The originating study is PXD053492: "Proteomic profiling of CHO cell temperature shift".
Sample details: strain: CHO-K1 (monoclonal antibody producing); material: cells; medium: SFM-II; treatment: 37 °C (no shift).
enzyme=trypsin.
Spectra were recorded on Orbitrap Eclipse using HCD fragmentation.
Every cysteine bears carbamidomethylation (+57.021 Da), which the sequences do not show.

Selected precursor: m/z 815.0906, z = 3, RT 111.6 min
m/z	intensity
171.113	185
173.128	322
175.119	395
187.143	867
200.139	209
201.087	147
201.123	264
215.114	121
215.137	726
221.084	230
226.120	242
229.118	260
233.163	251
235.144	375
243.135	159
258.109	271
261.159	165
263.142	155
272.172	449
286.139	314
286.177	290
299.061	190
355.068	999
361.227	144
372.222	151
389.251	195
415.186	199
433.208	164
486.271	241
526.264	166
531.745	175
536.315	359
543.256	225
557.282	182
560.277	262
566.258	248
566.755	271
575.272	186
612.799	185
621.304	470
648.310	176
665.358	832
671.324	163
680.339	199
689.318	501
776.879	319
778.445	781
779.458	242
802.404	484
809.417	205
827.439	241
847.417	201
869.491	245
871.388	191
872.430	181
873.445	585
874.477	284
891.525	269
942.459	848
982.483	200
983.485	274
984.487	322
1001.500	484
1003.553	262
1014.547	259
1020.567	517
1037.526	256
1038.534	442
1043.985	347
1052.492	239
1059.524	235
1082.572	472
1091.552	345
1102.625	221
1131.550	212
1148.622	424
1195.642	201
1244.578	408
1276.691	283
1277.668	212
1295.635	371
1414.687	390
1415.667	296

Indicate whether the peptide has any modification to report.
No, there is none to report.

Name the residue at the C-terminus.
Arginine, R.

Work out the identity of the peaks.
- 175.12: y1 +R
- 389.25: y3 +TI
- 536.32: y4 +F
- 665.36: y5 +E
- 778.45: y6 +L
- 891.53: y7 +L
- 1020.57: y8 +E
- 1148.62: y9 +Q
- 1276.69: y11 +GA
- 263.14: b2 +VY
- 827.44: b7
- 942.46: b8 +D
- 612.80: b11(2+) +PQG
- 1295.64: b12 +A
- 648.31: b12(2+)
- 776.88: b14(2+) +QE
- 372.22: y3-NH3
- 1003.55: y8-NH3
- 1038.53: y18-H2O(2+)
- 1082.57: y19-NH3(2+)
- 560.28: b5-NH3
- 235.14: a2
- 809.42: p-NH3(3+)

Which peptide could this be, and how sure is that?
VYSVQHLDPQGAQELLEFTIR (high, 99%)

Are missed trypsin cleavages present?
None were missed.

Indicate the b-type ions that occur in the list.
b2, b7, b8, b11, b12 and b14.